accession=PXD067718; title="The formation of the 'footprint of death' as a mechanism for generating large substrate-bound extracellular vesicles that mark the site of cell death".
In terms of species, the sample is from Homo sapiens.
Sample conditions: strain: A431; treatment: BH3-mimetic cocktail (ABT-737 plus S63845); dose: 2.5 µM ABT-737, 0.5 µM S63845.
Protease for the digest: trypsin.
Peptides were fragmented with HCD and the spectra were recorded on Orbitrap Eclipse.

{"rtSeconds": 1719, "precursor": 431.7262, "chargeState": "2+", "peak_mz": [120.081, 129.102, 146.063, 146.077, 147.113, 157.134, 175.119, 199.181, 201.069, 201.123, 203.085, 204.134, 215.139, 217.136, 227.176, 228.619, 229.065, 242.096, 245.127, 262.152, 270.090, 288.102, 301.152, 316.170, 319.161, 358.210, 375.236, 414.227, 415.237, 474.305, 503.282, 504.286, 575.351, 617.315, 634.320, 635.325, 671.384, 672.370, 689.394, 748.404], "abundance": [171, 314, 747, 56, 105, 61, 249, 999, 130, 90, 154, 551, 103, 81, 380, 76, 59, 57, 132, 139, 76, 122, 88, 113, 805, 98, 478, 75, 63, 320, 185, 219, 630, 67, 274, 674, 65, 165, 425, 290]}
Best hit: (ac)-MNTVLSR [very high]
Mods: acetylation on the N-terminus | Formula: C35H63N11O12S | Monoisotopic mass: 861.4378 Da | Mass error: +0.0 ppm | Bonds covered: 6 of 6 | Measured neutral mass: 861.438 Da | Order not shown by the fragments: none
Ion assignments: 175.119 is y1; 262.152 is y2; 375.236 is y3; 474.305 is y4; 575.351 is y5; 689.394 is y6; 288.102 is b2; 245.127 is y2-NH3; 358.210 is y3-NH3; 671.384 is y6-H2O; 672.370 is y6-NH3; 270.090 is b2-H2O; 146.063 is a1